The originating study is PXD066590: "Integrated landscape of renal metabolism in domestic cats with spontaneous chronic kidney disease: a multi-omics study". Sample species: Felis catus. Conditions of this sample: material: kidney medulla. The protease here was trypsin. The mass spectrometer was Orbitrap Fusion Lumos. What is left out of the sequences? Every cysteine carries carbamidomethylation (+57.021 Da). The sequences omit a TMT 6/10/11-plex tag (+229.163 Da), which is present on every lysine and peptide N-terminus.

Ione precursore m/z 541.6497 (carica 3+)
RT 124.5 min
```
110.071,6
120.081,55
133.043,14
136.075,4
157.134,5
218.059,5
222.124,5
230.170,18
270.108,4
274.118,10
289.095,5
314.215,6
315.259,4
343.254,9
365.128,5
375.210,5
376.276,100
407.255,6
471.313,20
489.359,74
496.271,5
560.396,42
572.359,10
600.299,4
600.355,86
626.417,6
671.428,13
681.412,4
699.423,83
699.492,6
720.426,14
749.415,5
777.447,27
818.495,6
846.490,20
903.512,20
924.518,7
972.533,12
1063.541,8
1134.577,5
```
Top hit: LQEVFGCAIK
Conf.: 0.99
Chemical formula: C68[13C]8H125N15[15N]2O19S
Calculated mass: 1621.9267 Da
Precursor error: +0.3 ppm
Explained intensity: 88%
Bond coverage: 9 of 9
Source protein: Arginine--tRNA ligase, cytoplasmic (WWC1, A0ABI7YVE8)
Protein's organism: Felis catus
Peak labels: immonium F 120.081, immonium C(cam) 133.043, internal GC 218.059, whole tag 230.170, internal GCA 289.095, a1 315.259, b1 343.254, internal FGC 365.128, y1 376.276, b2 471.313, y2 489.359, y3 560.396, a3 572.359, b3 600.355, a4 671.428, b4-H2O 681.412, b4 699.423, y4 720.426, y5 777.447, a5 818.495, b5 846.490, b6 903.512, y6 924.518, b7 1063.541, b8 1134.577